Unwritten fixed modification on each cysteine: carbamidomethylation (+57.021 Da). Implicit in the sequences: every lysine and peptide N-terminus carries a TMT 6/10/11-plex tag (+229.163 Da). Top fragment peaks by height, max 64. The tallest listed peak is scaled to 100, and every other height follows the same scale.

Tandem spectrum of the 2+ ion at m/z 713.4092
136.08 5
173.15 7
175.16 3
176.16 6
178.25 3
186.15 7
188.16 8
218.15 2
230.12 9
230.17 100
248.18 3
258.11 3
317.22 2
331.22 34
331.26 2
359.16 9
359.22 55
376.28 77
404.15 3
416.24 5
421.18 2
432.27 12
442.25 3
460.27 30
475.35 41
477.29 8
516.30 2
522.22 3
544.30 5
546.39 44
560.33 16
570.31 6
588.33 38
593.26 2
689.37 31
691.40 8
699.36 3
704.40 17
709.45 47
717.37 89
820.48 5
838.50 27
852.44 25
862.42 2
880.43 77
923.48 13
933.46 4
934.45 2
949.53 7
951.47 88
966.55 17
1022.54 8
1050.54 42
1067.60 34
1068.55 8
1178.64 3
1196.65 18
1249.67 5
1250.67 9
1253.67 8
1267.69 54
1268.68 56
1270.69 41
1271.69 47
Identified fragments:
376.28 → y_1 +K
475.35 → y_2 +V
546.39 → y_3 +A
709.45 → y_4 +Y
838.50 → y_5 +E
966.55 → y_6 +Q
1067.60 → y_7 +T
359.22 → b_1 +E
460.27 → b_2 +T
588.33 → b_3 +Q
717.37 → b_4 +E
880.43 → b_5 +Y
951.47 → b_6 +A
1050.54 → b_7 +V
820.48 → y_5-18
949.53 → y_6-17
442.25 → b_2-18
570.31 → b_3-18
699.36 → b_4-18
862.42 → b_5-18
933.46 → b_6-18
934.45 → b_6-17
331.22 → a_1
432.27 → a_2
560.33 → a_3
689.37 → a_4
852.44 → a_5
923.48 → a_6
1022.54 → a_7
704.40 → precursor-18^2
230.12 → internal TQ
258.11 → internal QE
359.16 → internal TQE
421.18 → internal QEY
522.22 → internal TQEY
136.08 → Y immonium
230.17 → tag ion
Sequences that fit: {"ETQEYAVK": "near certain, 99%"}
Modified residues: only the fixed ones; Formula: C58[13C]8H106N12[15N]2O20; Mass error: +8.5 ppm; Protein: Triosephosphate isomerase (tpiA, B8FXW1); Position in protein: 20-27; Organism: Desulfitobacterium hafniense; Order not fixed by the main ion series: none

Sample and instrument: The sample derives from Desulfitobacterium hafniense DCB-2. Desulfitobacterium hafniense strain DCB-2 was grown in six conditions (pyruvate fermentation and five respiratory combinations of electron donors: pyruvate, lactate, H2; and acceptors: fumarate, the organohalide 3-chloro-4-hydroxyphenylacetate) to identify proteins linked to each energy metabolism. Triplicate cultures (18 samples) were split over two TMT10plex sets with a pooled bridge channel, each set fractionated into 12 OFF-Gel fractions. Sample conditions: strain: DCB-2; material: cells; extract: OFF-Gel peptide fraction; fraction: 02. Enzyme: trypsin. MS/MS on Orbitrap Fusion Lumos, fragmentation by HCD.